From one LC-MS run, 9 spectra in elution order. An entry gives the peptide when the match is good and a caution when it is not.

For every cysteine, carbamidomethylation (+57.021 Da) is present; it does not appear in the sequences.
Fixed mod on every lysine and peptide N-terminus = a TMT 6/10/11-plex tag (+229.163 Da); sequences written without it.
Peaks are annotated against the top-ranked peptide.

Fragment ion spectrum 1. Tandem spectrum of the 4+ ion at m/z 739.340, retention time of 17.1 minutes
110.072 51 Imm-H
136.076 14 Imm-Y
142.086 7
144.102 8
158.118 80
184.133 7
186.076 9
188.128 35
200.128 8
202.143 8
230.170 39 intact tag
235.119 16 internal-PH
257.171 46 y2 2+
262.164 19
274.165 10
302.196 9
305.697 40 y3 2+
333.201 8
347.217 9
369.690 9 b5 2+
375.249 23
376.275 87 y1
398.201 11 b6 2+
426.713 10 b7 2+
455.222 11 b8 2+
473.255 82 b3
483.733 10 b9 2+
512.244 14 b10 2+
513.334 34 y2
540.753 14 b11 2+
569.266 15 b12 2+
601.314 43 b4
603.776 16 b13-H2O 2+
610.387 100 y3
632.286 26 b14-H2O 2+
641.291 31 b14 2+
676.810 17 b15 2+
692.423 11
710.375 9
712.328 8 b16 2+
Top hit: AGDQHGGGGGGGSGAAGGGGGENYDDPHK, probability 0.99
Bond coverage: 16 of 28
Peptide ends: one end was not made by the enzyme

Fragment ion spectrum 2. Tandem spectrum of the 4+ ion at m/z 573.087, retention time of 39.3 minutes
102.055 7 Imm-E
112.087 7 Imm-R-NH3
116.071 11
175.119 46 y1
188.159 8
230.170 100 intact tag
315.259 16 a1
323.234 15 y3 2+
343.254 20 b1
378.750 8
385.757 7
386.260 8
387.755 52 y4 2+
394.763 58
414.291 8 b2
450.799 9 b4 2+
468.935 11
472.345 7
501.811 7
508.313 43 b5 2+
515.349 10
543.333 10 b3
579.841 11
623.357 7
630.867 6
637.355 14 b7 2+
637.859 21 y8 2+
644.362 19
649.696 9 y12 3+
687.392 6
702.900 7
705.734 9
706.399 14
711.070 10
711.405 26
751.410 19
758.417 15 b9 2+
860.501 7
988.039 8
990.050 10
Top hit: IAEKDEEIEQ[Deamidated]LKR, probability 0.99
Bond coverage: 9 of 12

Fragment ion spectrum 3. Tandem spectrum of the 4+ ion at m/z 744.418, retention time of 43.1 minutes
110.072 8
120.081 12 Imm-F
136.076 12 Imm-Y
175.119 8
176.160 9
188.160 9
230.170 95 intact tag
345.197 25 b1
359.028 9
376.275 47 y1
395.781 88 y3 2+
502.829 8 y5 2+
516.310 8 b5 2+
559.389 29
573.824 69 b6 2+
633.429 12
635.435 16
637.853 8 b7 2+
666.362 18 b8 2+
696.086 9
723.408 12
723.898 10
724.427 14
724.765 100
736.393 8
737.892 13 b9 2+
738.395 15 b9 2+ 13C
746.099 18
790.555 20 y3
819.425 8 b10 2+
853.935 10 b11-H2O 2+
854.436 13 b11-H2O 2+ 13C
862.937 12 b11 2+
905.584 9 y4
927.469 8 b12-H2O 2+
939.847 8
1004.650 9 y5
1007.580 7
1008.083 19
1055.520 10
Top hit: DVTKEDQGE[Methyl]YSFVVDGKK, probability 0.90
Bond coverage: 12 of 17

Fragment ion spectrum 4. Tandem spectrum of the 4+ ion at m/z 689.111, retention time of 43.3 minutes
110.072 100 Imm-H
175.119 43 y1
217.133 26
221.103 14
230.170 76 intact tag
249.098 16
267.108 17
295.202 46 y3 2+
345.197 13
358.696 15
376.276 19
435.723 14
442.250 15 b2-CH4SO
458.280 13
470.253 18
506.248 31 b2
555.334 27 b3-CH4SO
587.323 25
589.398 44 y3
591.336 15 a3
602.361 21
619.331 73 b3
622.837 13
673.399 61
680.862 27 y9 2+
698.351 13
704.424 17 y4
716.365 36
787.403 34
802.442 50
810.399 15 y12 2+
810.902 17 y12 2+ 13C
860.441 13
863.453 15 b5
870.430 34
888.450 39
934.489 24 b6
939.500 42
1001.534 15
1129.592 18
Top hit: EM[Oxidation]IPFAVVGSDHEYQVN[Deamidated]GKR via the M+2 peak, probability 0.35

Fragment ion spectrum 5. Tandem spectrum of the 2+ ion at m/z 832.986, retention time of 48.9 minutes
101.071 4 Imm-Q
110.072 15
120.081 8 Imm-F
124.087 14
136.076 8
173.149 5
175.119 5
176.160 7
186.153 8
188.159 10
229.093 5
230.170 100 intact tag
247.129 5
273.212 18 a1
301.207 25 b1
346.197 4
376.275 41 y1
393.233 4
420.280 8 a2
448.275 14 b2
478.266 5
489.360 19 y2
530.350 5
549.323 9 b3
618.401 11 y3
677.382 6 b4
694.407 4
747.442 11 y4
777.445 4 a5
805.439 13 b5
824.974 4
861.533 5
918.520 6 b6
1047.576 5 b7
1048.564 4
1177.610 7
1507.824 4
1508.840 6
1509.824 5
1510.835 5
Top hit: AFTQQIEELK, probability 0.99
Bond coverage: 9 of 9
Peptide ends: one end was not made by the enzyme

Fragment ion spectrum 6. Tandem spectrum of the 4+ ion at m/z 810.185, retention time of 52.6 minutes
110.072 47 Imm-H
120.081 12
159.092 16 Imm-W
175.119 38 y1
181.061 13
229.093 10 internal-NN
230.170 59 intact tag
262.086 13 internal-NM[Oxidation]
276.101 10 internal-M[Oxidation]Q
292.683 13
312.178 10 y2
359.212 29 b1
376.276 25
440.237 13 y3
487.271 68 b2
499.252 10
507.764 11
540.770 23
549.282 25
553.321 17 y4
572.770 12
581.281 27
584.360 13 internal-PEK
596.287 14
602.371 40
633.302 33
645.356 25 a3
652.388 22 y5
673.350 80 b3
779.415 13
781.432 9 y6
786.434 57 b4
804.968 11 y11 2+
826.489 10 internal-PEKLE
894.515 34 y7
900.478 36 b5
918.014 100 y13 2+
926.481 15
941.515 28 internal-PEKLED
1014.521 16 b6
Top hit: EQWLNNM[Oxidation]QIPEKLEDLEVIQHR via the M+1 peak, probability 0.99
Bond coverage: 15 of 21

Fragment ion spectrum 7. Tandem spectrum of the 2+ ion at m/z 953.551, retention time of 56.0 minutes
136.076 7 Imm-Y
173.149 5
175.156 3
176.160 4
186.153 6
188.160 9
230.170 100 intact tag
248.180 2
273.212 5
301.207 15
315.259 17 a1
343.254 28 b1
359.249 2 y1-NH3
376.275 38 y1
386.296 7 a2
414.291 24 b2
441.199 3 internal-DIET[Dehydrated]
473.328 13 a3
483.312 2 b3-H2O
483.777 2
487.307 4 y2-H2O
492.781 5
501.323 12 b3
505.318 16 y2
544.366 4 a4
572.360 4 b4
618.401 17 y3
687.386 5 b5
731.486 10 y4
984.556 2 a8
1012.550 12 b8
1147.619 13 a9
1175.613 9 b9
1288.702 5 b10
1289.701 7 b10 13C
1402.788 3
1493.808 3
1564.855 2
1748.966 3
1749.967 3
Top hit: LASADIET[Dehydrated]YLLEK, probability 0.55 or LASADIE[Dehydrated]TYLLEK, probability 0.30
Too few site-determining ions to place the modification firmly.

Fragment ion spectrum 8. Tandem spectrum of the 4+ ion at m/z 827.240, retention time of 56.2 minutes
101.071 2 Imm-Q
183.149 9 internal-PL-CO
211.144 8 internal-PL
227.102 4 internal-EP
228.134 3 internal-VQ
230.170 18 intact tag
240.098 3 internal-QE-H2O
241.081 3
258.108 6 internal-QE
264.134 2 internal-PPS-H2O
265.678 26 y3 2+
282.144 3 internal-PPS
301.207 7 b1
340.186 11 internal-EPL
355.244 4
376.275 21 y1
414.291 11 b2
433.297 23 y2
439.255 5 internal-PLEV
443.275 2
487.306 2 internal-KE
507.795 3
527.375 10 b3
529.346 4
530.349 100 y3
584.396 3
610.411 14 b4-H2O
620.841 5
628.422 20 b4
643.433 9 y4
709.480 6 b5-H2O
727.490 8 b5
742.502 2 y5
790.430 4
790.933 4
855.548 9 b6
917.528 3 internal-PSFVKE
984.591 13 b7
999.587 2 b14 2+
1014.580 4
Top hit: ALLTVQEPPSFVKEPEPLEVLPGK via the M+1 peak, probability 0.99
Bond coverage: 13 of 23

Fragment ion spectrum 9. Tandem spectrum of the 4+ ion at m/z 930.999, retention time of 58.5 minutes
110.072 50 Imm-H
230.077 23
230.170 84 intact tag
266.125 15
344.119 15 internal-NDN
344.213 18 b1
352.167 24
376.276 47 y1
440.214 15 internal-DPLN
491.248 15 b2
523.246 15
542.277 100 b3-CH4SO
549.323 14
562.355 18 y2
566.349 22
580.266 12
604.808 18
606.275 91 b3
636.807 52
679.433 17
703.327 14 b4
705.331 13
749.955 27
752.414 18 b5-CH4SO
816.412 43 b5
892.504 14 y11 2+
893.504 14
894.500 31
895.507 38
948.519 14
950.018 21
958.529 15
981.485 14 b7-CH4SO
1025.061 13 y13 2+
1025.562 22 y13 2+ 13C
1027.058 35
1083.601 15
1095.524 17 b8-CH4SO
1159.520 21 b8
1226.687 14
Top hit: NM[Oxidation]DPLNDNIATLLHQSSDKFVSELWK via the M+2 peak, probability 0.90
Bond coverage: 10 of 25

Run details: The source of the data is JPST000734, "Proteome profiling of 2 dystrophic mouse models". The sample was sourced from Mus musculus. Sample details: strain: C57BL/6 background; material: tibialis anterior muscle; health: mixed: healthy and Duchenne muscular dystrophy models; multiplexed genotypes: wild type, mdx, mdx52 (3 mice each); fraction: IEF fraction 57. Digestion: trypsin. How were the spectra acquired? On Q Exactive, using HCD.